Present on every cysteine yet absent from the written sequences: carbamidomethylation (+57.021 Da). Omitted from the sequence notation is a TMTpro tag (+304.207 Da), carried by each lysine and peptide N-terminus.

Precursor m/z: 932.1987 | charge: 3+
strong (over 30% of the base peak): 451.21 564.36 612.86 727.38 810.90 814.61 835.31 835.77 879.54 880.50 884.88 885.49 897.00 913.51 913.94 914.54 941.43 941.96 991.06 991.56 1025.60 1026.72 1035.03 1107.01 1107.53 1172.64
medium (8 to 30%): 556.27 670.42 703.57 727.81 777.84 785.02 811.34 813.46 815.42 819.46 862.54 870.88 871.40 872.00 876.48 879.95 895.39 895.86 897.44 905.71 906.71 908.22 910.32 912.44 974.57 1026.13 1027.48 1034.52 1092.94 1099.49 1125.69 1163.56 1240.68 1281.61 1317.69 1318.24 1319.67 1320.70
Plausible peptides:
* ALLTAAEHIDNTDVLVSYLK - firm
Modified residues: only the fixed ones | Calculated mass: 2793.5773 Da | Mass error: -1.1 ppm | Explained intensity: 45% | Bonds covered: 13 of 19 | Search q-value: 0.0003 | Protein match: nitric oxide dioxygenase (KY5_4021c, A0A291QBF7) | Residues: 200-219 | Species: Streptomyces formicae | Precursor neutral mass: 2793.574 Da | Order taken from the database: A1-T4, A5-E7, N11-T12
Ions assigned: y1 (451.21), y2 (564.36), y4 (814.61), y5 (913.51), y6 (1026.72), y7 (1125.69), y8 (1240.68), b4 (703.57), b7 (974.57), b8(2+) (556.27), b9(2+) (612.86), b10(2+) (670.42), b12(2+) (777.84), b13(2+) (835.31), b14(2+) (884.88), b15(2+) (941.43), b16(2+) (991.06), b17(2+) (1035.03), b19(2+) (1172.64), b19-18(2+) (1163.56), y3 or b11(2+) (727.38), y4 M+1 (815.42)

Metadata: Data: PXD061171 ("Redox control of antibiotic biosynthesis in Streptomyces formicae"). The sample analysed here came from Streptomyces formicae. Recorded for this sample: material: whole-cell biomass; medium: SFM agar; time: 5 days growth. Cleavage enzyme: trypsin. The instrument in this experiment was Orbitrap Eclipse; ions were fragmented by CID. Expect fragment mass errors of up to 0.5 m/z.